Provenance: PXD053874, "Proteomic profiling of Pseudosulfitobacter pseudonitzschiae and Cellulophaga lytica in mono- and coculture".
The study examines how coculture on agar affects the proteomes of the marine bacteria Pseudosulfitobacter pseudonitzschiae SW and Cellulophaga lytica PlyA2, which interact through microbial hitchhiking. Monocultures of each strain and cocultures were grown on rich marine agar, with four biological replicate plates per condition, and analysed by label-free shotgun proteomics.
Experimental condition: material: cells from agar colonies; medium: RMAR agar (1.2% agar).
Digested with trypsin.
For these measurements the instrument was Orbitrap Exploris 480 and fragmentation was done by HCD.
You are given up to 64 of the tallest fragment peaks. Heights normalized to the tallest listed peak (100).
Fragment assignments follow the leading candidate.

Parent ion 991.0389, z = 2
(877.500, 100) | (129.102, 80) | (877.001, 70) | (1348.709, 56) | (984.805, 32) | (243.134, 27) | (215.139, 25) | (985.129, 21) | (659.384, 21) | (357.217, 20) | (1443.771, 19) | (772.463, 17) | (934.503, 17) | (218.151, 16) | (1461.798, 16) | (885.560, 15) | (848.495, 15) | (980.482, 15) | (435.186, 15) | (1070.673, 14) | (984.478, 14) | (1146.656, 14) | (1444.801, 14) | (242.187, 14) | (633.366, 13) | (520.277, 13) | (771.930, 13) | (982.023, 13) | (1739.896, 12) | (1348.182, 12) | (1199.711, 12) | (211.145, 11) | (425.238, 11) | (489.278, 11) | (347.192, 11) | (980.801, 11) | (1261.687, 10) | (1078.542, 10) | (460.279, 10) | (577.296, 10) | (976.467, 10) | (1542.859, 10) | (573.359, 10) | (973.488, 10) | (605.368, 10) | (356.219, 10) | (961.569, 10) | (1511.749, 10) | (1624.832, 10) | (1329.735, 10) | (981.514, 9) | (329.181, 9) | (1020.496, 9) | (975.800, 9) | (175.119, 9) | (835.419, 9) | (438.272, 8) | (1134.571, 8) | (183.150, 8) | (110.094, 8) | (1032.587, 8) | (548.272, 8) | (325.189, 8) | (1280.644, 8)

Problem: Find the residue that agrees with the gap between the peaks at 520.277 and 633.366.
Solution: For a gap of 113.089, the match is leucine or isoleucine (L/I), with residue mass 113.084.

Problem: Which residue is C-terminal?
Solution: Lysine, i.e. K.

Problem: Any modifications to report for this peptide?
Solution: No, none to report.

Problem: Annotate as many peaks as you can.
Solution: [(218.151, "y2"), (347.192, "y3"), (460.279, "y4"), (573.359, "y5"), (848.495, "y7"), (961.569, "y8"), (1146.656, "y10"), (1261.687, "y11"), (1348.709, "y12"), (1461.798, "y13"), (1624.832, "y14"), (1739.896, "y15"), (934.503, "y16(2+)"), (242.187, "b2"), (357.217, "b3"), (520.277, "b4"), (633.366, "b5"), (835.419, "b7"), (1020.496, "b9"), (1280.644, "b11"), (129.102, "y1-H2O"), (329.181, "y3-H2O"), (1443.771, "y13-H2O"), (605.368, "a5"), (982.023, "precursor-H2O(2+)"), (356.219, "int LLE")]

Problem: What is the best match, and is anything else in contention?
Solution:
* IKDYISDNALFQLLEAK 0.99

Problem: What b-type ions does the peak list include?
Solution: b2, b3, b4, b5, b7, b9 and b11.